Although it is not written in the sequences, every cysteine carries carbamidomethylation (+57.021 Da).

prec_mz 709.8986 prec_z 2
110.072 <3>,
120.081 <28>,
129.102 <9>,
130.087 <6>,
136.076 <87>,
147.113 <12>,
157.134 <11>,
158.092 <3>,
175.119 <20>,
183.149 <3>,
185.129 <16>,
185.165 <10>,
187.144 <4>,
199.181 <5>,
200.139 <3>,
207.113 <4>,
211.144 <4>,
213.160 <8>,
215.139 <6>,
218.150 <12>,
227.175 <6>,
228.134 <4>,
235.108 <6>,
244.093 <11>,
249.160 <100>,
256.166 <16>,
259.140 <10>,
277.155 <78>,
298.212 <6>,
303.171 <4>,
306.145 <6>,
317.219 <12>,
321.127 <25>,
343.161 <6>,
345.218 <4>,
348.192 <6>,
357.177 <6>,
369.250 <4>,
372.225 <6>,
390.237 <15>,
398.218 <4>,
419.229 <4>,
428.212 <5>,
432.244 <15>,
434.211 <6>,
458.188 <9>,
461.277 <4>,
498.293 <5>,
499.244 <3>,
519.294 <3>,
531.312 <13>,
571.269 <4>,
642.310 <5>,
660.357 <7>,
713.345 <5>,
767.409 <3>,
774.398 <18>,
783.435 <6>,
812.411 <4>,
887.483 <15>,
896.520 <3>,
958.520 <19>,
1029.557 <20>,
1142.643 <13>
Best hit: YLLAALNEVDVAK
Probability correct: 0.99
PTMs: none
Monoisotopic mass: 1417.7817 Da
Precursor error: +0.7 ppm
Intensity explained: 73%
Cleavages seen: 11 of 12
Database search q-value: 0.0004
Neutral mass: 1417.783 Da
Stretches of unproven order: Y1-L2
Fragment annotation:
- 147.113: y1
- 218.150: y2
- 317.219: y3
- 432.244: y4
- 531.312: y5
- 660.357: y6
- 774.398: y7
- 887.483: y8
- 958.520: y9
- 1029.557: y10
- 1142.643: y11
- 277.155: b2
- 390.237: b3
- 461.277: b4
- 129.102: y1-H2O
- 130.087: y1-NH3
- 200.139: y2-H2O
- 372.225: b3-H2O
- 249.160: a2
- 157.134: internal-LA-CO
- 185.129: internal-LA
- 199.181: internal-LL-CO
- 227.175: internal-LL
- 228.134: internal-LN
- 244.093: internal-NE
- 256.166: internal-LAA
- 298.212: internal-LLA
- 343.161: internal-NEV
- 357.177: internal-LNE
- 369.250: internal-LLAA
- 428.212: internal-ALNE
- 458.188: internal-NEVD
- 136.076: Y immonium

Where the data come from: Species listed for the study: Spodoptera frugiperda and Trichoplusia ni. Peptides were produced with trypsin as the protease. These are deconvoluted peaks, so an ion of higher charge, the precursor included, can appear at its 1+ m/z.